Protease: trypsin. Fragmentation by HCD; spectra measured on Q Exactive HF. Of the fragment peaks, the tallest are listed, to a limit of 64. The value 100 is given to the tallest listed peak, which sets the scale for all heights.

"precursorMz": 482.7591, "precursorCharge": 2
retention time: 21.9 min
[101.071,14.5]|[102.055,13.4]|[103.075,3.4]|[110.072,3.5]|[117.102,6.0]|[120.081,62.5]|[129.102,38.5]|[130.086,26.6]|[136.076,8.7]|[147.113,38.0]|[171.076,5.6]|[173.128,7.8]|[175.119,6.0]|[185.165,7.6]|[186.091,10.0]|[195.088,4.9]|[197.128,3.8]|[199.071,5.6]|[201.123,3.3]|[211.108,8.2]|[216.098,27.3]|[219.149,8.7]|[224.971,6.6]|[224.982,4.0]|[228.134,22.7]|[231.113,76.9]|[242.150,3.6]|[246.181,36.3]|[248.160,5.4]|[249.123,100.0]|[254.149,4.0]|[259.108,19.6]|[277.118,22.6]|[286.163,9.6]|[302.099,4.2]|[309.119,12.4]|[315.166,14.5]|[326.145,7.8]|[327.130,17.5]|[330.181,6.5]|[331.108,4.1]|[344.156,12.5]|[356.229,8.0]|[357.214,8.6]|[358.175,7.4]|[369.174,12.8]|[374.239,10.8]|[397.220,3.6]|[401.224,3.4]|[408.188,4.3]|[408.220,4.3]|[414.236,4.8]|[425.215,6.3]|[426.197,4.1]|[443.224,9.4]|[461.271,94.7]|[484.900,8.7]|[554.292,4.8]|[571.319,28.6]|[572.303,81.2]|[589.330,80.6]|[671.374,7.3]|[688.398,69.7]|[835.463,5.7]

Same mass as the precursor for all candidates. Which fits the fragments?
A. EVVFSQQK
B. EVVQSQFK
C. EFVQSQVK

EFVQSQVK, labeled C.

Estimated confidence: 99%
Fragment ions:
101.07 immonium Q
102.06 a1
120.08 immonium F
129.10 y1-H2O
130.09 y1-NH3
147.11 y1
216.10 internal QS
228.13 internal VQ
246.18 y2
249.12 a2
259.11 b2-H2O
277.12 b2
286.16 y5-H2O^2+
315.17 internal VQS
326.15 internal QSQ-H2O
344.16 internal QSQ
356.23 y3-H2O
357.21 y3-NH3
358.18 b3-H2O
374.24 y3
443.22 internal VQSQ
461.27 y4
571.32 y5-H2O
572.30 y5-NH3
589.33 y5
671.37 y6-NH3
688.40 y6
835.46 y7